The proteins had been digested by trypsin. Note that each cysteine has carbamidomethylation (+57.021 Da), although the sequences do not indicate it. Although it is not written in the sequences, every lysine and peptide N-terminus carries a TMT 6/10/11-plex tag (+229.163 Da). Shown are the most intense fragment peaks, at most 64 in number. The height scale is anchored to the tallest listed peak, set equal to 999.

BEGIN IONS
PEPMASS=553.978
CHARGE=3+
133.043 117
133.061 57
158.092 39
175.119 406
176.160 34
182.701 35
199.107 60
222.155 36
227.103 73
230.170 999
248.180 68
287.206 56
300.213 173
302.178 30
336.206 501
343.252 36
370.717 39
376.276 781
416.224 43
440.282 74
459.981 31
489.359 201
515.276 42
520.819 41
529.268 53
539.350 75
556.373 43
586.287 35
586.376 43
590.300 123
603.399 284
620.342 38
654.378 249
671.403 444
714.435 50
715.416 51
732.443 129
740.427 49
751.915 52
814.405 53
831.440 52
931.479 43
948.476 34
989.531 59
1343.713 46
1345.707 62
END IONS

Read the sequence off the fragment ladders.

The precursor ion at m/z 553.978 carries charge 3+, so its neutral mass is 1658.912 Da.

The y series is read from the C-terminus and starts from water plus a proton (19.018):
y1 376.276: +357.258 = K(+229.16)
y2 489.359: +113.083 = L/I
y3 603.399: +114.040 = N
y4 732.443: +129.044 = E
y6 989.531: +257.088 = a gap (could be C(+57.02) + P, or E + Q, in either order)
Beyond the last y ion, up to the whole peptide (MH+): 670.39 = unidentified residues

b fragments, read from the N-terminus, starting with one proton (1.007):
b 556.373: +555.366 = unidentified residues
b 671.403: +115.030 = D
b 831.440: +160.037 = C(+57.02)

Given the precursor mass, the b ion at 831.440 and the y ion at 732.443 break bonds that are 97.04 apart: P

Result: <555.366>DCPENLK, incomplete where a mass is shown. Leu and Ile weigh the same, so both are written L.

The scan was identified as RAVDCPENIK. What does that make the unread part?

[+229.1629]-RAV accounts for the 555.366 gap (calc. 555.370).
The whole peptide comes to 1658.918 Da, against 1658.912 measured.

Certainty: 99%
Assignments: 133.043 [imm. C(cam)] | 199.107 [internal PE-CO] | 227.103 [internal PE] | 230.170 [whole tag] | 336.206 [b4++] | 376.276 [y1] | 416.224 [b5++] | 440.282 [b2-NH3] | 489.359 [y2] | 529.268 [b7++] | 539.350 [b3-NH3] | 556.373 [b3] | 586.287 [b8++] | 586.376 [y3-NH3] | 603.399 [y3] | 654.378 [b4-NH3] | 671.403 [b4] | 714.435 [y4-H2O] | 715.416 [y4-NH3] | 732.443 [y4] | 814.405 [b5-NH3] | 831.440 [b5] | 989.531 [y6]